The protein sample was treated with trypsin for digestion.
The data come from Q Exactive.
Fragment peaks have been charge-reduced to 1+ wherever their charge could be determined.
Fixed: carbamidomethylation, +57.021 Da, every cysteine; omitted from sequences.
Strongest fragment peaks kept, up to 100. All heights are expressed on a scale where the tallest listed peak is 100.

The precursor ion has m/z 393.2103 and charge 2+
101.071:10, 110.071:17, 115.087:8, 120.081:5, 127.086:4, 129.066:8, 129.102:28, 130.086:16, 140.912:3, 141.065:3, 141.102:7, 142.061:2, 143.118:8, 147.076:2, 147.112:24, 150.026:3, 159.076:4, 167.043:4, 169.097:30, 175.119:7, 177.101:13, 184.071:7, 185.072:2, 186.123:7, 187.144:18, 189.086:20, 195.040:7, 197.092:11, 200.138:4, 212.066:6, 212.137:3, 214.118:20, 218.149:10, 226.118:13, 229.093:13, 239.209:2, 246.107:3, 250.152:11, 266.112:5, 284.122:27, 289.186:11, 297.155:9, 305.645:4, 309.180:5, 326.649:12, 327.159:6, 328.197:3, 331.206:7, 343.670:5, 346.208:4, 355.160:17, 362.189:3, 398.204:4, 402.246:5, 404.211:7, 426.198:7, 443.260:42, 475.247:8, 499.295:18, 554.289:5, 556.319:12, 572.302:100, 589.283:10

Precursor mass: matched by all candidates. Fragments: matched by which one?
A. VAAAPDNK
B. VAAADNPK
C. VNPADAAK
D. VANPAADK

Answer C: VNPADAAK. Number of matched b and y ions: 2 for A, 2 for B, 8 for C and 3 for D.

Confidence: secure, 99%
Interpreted peaks: 147.112 = y1, 218.149 = y2, 289.186 = y3, 404.211 = y4, 475.247 = y5, 572.302 = y6, 343.670 = y7^2, 214.118 = b2, 129.102 = y1-H2O, 130.086 = y1-NH3, 200.138 = y2-H2O, 554.289 = y6-H2O, 197.092 = b2-NH3, 186.123 = a2, 284.122 = PAD internal, 355.160 = PADA internal, 426.198 = PADAA internal